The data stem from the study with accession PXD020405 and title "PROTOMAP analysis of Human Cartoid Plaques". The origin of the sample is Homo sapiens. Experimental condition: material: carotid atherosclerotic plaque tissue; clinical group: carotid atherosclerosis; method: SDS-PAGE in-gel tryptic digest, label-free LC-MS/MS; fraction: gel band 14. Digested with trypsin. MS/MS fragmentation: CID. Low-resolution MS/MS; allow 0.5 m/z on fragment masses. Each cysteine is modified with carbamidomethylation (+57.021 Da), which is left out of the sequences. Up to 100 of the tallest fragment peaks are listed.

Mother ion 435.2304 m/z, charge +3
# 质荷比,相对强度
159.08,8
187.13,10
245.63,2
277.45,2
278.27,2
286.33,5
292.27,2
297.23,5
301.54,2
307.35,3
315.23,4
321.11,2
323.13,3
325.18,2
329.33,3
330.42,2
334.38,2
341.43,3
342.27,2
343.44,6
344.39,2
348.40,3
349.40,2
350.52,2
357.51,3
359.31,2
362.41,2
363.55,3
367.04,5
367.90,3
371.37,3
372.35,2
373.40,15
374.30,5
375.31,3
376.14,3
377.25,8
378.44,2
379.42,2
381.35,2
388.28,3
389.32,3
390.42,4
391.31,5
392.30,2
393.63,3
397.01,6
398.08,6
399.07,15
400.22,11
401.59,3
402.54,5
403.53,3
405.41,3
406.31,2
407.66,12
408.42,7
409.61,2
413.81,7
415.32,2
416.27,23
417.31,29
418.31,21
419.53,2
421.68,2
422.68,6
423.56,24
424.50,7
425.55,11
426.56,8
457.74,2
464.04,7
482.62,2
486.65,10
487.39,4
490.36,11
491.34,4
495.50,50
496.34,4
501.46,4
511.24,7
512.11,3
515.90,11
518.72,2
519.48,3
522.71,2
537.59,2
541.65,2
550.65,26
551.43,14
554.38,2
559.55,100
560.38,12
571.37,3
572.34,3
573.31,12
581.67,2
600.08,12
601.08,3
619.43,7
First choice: DAQEKLELTEK
Reliability: strong
Explained peaks:
377.25	y3
490.36	y4
619.43	y5
495.50	y8(2+)
559.55	y9(2+)
373.40	y9(3+)
187.13	b2
315.23	b3
407.66	b7(2+)
378.44	y3 M+1
491.34	y4 M+1